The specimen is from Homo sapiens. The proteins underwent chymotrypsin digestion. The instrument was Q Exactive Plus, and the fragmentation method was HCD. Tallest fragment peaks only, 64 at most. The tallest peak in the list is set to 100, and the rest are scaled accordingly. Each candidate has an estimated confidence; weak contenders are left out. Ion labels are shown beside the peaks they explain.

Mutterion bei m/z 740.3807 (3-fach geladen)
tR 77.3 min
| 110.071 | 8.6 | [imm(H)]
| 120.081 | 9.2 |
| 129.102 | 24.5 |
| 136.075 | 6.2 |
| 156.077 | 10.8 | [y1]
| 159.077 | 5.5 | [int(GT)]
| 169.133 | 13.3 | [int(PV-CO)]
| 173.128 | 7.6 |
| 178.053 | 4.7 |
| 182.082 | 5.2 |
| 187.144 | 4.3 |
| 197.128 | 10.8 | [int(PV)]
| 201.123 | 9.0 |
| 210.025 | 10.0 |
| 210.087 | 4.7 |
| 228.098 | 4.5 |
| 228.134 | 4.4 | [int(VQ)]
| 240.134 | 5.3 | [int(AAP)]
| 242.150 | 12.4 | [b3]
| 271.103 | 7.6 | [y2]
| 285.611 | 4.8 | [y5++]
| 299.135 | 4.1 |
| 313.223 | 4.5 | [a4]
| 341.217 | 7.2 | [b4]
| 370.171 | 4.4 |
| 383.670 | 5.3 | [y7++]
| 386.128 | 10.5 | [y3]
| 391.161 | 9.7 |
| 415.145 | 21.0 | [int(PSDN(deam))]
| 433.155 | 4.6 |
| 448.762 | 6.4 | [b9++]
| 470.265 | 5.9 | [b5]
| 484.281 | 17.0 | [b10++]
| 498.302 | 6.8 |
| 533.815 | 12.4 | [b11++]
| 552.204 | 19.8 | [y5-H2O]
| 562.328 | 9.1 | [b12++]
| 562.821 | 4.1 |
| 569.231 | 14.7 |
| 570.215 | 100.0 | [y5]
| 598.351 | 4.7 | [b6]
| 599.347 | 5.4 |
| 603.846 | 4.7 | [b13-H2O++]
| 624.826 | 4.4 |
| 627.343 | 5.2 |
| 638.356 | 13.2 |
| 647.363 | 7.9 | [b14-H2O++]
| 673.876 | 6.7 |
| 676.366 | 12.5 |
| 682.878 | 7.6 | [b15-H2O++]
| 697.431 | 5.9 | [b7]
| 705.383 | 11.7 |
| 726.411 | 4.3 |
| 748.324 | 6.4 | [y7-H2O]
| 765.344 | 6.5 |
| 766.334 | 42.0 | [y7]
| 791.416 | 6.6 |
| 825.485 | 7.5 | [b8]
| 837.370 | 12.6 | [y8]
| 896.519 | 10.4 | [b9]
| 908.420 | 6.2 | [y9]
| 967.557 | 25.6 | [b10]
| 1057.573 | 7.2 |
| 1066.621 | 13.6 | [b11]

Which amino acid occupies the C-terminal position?
H, histidine.

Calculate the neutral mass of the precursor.
The expression (m/z − 1.00728) × 3 evaluates to 2218.120 Da.

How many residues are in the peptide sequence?
It has 23 residues.

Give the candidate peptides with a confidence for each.
AGLVEKVQAAVGTSAAPVPSDN(deam)H, confident, 99%

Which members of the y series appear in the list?
y1, y2, y3, y5, y7, y8 and y9.

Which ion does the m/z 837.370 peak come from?
It is y8 at m/z 837.370: the last 8 residues (APVPSDNH), charge 1+.

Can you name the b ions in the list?
b3, b4, b5, b6, b7, b8, b9, b10, b11 and b12.